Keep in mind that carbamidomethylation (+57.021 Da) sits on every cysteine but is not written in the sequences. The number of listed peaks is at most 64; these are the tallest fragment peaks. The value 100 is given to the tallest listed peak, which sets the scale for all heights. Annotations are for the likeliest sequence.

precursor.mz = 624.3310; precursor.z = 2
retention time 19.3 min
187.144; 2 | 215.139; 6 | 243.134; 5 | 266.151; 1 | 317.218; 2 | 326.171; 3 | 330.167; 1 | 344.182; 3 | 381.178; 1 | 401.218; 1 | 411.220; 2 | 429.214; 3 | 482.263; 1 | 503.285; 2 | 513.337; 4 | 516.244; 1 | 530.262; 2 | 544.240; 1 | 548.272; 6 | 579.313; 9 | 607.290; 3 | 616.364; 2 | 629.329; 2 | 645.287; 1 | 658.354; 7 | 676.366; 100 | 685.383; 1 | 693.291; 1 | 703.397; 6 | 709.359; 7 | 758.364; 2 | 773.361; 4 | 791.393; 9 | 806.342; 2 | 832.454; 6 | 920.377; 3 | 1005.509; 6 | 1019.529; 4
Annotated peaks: 411.220 y3 | 482.263 y4 | 579.313 y5 | 676.366 y6 | 791.393 y7 | 243.134 b2 | 344.182 b3 | 658.354 y6-H2O | 326.171 b3-H2O | 215.139 a2 | 266.151 internal-PPA | 330.167 internal-TID | 381.178 internal-DPPA | 429.214 internal-PPAY | 530.262 internal-PPAYT
Leading candidate: IETIDPPAYTK (very strong)
PTMs: none; Monoisotopic mass: 1246.6445 Da; Mass error: +2.3 ppm; Share of listed intensity explained: 69%; Cleavages seen: 7 of 10; Residues the ladder does not order: I1-E2, Y9-K11

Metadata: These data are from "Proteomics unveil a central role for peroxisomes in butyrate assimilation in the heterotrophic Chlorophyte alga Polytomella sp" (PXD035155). Biological source: Polytomella sp. SAG 198.80. The study asks which metabolic pathways let the non-photosynthetic green alga Polytomella sp. assimilate butyrate, a volatile fatty acid found in dark fermentation effluents. Cells were grown on acetate or butyrate at 1 gC/L, sampled in exponential phase and compared by label-free quantitative proteomics, with three biological replicates per carbon source. Recorded for this sample: strain: SAG 198.80; material: cells; medium: HBP medium with butyrate (1 gC/L); time: exponential growth phase. Cleavage enzyme: trypsin. The mass spectrometer was Q Exactive HF.